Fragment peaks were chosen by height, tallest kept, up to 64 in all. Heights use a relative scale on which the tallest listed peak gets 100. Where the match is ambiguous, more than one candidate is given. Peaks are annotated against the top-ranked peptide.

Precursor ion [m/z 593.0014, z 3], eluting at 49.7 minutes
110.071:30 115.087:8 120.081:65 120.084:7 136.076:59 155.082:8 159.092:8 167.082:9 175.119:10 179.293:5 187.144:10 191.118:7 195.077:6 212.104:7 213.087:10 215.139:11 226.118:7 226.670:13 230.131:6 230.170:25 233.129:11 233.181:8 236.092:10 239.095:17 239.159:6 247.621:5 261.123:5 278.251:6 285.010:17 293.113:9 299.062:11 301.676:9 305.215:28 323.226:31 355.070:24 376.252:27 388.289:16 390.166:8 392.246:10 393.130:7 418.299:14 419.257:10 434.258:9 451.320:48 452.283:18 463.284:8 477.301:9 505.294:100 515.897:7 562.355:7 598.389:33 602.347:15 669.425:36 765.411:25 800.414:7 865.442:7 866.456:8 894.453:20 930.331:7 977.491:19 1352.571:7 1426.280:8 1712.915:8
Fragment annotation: 451.320 y1; 598.389 y2; 669.425 y3; 376.252 b1; 505.294 b2; 602.347 b3; 765.411 b4; 894.453 b5; 977.491 b6-18; 477.301 a2; 866.456 a5; 187.144 internal TI-28; 215.139 internal TI; 233.129 internal PY-28; 261.123 internal PY; 293.113 internal YE; 390.166 internal EPY; 120.081 F immonium; 136.076 Y immonium; 305.215 intact tag
Candidates, best first:
1. [TMTpro]-AEPYETIAFK[TMTpro] | high
PTMs: a TMTpro tag on the N-terminus and a TMTpro tag on K10; Formula: C71[13C]14H131N13[15N]4O23; Theoretical neutral mass: 1775.9955 Da; Precursor mass error: -7.4 ppm; Intensity explained: 54%; Bond coverage: 8 of 9; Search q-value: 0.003; Species: Homo sapiens; Precursor neutral mass: 1775.982 Da; Cleavage: one end was not made by the enzyme

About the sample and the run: In terms of species, the sample is from Homo sapiens. The sample: strain: LNCaP; material: nuclear lysate. The proteins were cleaved with trypsin. Fragmentation was carried out by HCD, with Orbitrap Exploris 480 as the instrument.